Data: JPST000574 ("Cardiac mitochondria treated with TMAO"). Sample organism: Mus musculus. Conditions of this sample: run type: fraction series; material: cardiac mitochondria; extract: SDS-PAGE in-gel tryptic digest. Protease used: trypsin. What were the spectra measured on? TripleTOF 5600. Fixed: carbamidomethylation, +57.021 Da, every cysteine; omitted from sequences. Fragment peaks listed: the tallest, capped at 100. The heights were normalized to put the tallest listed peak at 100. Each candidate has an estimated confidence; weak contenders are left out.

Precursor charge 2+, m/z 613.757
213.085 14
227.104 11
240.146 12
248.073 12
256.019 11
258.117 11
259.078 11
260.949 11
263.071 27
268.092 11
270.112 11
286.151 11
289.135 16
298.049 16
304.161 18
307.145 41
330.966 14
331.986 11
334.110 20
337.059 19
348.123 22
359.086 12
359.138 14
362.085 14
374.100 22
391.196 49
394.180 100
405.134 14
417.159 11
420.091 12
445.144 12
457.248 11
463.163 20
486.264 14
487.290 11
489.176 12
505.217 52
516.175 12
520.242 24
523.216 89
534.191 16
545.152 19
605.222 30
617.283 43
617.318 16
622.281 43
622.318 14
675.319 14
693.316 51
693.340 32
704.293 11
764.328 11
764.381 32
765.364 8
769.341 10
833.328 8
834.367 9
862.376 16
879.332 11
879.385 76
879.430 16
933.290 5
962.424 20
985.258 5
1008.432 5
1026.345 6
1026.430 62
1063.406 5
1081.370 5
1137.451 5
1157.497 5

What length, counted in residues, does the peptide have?
11 residues.

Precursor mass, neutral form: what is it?
1225.499 Da, i.e. (m/z − 1.00728) × 2.

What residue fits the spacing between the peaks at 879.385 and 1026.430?
The two peaks differ by 147.045; this matches methionine (M) with oxidation, residue mass 147.035.

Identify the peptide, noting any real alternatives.
AEM(ox)DAAVESCK
Posterior probability: 99%

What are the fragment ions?
307.145 (y2), 394.180 (y3), 523.216 (y4), 622.281 (y5), 693.316 (y6), 879.385 (y8), 1026.430 (y9), 348.123 (b3), 534.191 (b5), 605.222 (b6), 704.293 (b7), 833.328 (b8), 505.217 (y4-H2O), 675.319 (y6-H2O), 862.376 (y8-NH3), 962.424 (y9-CH4SO), 1008.432 (y9-H2O), 1137.451 (y10-H2O), 445.144 (b4-H2O), 516.175 (b5-H2O), 769.341 (b8-CH4SO), 263.071 (internal M(ox)D)

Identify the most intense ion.
For m/z 394.180, the assignment is y3: the last 3 residues (SCK), charge 1+.

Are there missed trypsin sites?
Count: 0.

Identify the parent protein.
Methylmalonate-semialdehyde/malonate-semialdehyde dehydrogenase [acylating], mitochondrial (Aldh6a1, Q9EQ20), residues 77 to 87.

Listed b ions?
b3, b5, b6, b7 and b8.